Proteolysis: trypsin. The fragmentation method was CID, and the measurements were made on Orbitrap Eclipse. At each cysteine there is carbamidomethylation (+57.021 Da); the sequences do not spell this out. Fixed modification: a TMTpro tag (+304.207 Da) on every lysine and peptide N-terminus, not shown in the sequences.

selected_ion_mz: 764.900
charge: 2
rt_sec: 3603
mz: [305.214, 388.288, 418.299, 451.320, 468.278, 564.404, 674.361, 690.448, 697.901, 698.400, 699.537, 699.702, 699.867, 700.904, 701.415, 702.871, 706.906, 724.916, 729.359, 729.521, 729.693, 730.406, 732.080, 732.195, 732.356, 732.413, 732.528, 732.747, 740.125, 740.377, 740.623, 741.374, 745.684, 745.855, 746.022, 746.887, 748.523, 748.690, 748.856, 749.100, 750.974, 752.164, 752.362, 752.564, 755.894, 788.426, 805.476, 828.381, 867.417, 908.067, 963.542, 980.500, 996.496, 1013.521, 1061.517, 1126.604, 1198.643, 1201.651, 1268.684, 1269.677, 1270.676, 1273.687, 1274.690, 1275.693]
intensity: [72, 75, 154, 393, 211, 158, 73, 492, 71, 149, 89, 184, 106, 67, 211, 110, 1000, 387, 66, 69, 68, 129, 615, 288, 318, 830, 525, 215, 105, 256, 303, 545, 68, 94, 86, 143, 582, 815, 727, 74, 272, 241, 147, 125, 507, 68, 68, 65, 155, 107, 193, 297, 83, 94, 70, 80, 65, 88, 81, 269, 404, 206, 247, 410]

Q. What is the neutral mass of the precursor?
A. 1527.785 Da, i.e. (m/z − 1.00728) × 2.

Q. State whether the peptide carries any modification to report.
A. Yes. Modification entry: phosphorylation on S6.

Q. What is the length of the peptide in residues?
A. 8 residues.

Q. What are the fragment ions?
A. 451.320 is y1 +K, 564.404 is y2 +I, 788.426 is y4 +GS(ph), 1061.517 is y7 +GTD, 468.278 is b1 +Y, 741.374 is b4 +GTD, 690.448 is y4-H3PO4, 805.476 is y5-H3PO4, 963.542 is y7-H3PO4, 867.417 is b6-H3PO4, 980.500 is b7-H3PO4, 755.894 is prec-H2O++, 305.214 is intact tag

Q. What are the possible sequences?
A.
* YGTDGS(ph)IK: confident

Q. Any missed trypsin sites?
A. Count: 0.